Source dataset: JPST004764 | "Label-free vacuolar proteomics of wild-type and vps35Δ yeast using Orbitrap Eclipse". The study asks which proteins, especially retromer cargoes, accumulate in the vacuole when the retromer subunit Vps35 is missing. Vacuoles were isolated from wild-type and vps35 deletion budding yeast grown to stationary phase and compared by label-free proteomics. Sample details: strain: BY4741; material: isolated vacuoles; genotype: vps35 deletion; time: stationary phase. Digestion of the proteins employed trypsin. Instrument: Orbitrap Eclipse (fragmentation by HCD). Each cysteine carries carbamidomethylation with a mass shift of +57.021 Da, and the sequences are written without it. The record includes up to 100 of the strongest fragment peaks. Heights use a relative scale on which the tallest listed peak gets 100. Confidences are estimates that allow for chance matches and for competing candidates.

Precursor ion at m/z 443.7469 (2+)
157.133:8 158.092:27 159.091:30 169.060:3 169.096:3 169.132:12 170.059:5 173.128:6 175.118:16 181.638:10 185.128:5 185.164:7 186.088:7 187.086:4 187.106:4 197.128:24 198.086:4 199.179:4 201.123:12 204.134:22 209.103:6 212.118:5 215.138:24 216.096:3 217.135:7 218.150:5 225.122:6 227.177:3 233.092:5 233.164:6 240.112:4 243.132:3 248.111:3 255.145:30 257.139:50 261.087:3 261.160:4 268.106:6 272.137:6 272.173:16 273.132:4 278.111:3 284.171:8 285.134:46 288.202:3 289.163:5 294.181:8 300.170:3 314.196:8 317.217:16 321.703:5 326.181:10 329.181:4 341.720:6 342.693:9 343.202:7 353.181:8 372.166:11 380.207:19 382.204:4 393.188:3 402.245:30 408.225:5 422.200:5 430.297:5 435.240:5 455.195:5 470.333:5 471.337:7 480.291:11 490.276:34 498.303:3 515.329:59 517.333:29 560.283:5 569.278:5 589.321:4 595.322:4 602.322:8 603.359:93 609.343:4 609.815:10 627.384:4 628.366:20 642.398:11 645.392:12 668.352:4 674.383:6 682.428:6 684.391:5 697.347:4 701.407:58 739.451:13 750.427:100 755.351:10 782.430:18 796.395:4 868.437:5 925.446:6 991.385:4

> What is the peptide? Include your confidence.
NAWLLNR
ID confidence: 98%
Alternative assignments: none

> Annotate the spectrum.
a2 158.092, immonium W 159.091, b2-NH3 169.060, y1 175.118, b2 186.088, y2-NH3 272.137, y2 289.163, y5-NH3++ 342.693, b3 372.166, y3 402.245, y4-NH3 498.303, y4 515.329, y5 701.407

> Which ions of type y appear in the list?
y1, y2, y3, y4 and y5.

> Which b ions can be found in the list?
b2 and b3.

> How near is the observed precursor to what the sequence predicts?
Computed m/z 443.7483, giving -3.2 ppm error.